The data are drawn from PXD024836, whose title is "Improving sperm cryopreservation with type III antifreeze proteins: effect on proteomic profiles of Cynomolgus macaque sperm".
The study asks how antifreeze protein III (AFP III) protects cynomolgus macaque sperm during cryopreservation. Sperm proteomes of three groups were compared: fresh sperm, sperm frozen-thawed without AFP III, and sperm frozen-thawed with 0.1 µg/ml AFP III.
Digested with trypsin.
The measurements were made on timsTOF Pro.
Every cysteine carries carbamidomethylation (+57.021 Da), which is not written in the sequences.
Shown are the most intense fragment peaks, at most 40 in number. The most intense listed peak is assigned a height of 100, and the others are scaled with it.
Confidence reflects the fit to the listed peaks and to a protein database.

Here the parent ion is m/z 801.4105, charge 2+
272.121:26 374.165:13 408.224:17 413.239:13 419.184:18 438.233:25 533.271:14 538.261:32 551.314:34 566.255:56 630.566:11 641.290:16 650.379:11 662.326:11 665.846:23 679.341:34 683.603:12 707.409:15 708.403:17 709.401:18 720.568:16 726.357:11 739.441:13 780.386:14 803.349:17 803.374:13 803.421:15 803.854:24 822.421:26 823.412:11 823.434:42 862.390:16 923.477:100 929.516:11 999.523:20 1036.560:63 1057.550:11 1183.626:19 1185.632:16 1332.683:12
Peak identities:
- y3 +YQK, 438.233
- y4 +L, 551.314
- y5 +V, 650.379
- y6 +G, 707.409
- y7 +N(deam), 822.421
- y8 +T, 923.477
- y9 +L, 1036.560
- y10 +F, 1183.626
- y11++ +F, 665.846
- b3 +DGV, 272.121
- b4 +F, 419.184
- b5 +F, 566.255
- b6 +L, 679.341
- b7 +T, 780.386
- a5, 538.261
- internal-FFL, 408.224
Ranked matches:
1. DGVFFLTN(deam)GVLYQK [almost certain, 99%]
Mods: deamidation on N8 | Cleavages seen: 9 of 13 | Measured neutral mass: 1600.806 Da